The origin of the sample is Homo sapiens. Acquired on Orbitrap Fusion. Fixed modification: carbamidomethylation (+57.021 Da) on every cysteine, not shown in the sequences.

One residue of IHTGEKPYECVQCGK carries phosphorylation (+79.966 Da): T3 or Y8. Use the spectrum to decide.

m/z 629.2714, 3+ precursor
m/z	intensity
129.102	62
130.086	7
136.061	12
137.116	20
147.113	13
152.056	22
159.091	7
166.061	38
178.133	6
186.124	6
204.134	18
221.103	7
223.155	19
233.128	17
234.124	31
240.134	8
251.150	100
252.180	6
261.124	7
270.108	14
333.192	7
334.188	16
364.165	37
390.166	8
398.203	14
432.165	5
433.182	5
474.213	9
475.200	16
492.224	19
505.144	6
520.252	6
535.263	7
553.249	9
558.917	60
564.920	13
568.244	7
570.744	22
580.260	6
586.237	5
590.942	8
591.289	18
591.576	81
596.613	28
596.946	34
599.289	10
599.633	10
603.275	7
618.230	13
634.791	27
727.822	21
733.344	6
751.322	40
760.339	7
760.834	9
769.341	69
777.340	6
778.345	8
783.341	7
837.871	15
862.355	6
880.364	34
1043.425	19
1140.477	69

Modified at T3: IHT(ph)GEKPYECVQCGK. T3, not Y8, is consistent with y9++ at 570.744, y10++ at 634.791 and y9+ at 1140.477.

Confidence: very strong, 99%
Matched peaks:
129.102 → y1-H2O+
130.086 → y1-NH3+
147.113 → y1+
186.124 → y2-H2O+
204.134 → y2+
223.155 → a2+
233.128 → int. PY-CO
251.150 → b2+
261.124 → int. PY
334.188 → b3-H3PO4+
364.165 → y3+
390.166 → int. PYE
432.165 → b3+
474.213 → y4-H2O+
475.200 → y4-NH3+
492.224 → y4+
505.144 → int. HT(ph)GE
520.252 → b5-H3PO4+
568.244 → b9++
570.744 → y9++
591.289 → y5+
591.576 → y14+++
596.613 → precursor-H3PO4+++
596.946 → precursor-H3PO4+++ isotope
618.230 → b5+
634.791 → y10++
727.822 → y12++
751.322 → y6+
769.341 → y13-H3PO4++
837.871 → y14-H3PO4++
862.355 → y7-H2O+
880.364 → y7+
1043.425 → y8+
1140.477 → y9+